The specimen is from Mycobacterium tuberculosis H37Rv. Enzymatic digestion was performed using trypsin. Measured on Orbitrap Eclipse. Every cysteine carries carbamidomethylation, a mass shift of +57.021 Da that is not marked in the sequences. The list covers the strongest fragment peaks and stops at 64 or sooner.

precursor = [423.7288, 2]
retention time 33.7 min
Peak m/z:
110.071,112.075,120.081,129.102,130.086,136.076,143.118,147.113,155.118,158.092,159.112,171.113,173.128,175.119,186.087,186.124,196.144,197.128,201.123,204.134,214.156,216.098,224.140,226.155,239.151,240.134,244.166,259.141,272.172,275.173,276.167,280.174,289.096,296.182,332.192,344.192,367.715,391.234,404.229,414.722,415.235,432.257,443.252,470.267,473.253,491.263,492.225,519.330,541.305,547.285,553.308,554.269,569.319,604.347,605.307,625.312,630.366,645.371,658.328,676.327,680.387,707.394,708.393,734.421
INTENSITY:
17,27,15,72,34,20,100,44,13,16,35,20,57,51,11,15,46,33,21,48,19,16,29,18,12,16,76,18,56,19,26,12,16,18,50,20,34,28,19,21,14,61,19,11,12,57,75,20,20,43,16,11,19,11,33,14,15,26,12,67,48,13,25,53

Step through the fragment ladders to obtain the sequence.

The precursor's neutral mass is 845.443 Da, given m/z 423.7288 and charge 2+.

The y series goes from the C-terminus, and its starting value is water plus a proton (19.018):
y1 147.113: +128.095 = K
y2 204.134: +57.021 = G
y3 275.173: +71.039 = A
y4 332.192: +57.019 = G
y5 492.225: +160.033 = C(+57.02)
y6 605.307: +113.082 = L/I
Intact peptide (MH+) less the final y ion: 241.14 = a gap that may be L/I + Q (this step gives no order)

The steps fix [241.14 Da]LCGAGK, where a mass stands for residues that they leave open. Any L could be I.

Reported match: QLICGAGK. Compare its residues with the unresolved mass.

The gap of 241.14 is QL, calculated 241.143.
Whole peptide: calculated 845.443 Da, measured 845.443.

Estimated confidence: 99%
Assigned peaks: y(1)-18 = 129.102, y(1)-17 = 130.086, y(1) = 147.113, internal GAG = 186.087, y(2)-18 = 186.124, y(2) = 204.134, a(2) = 214.156, b(2)-18 = 224.140, y(3) = 275.173, internal CGA = 289.096, y(4) = 332.192, parent-18^2+ = 414.722, y(5) = 492.225, b(5)-18 = 554.269, y(6) = 605.307, b(6)-18 = 625.312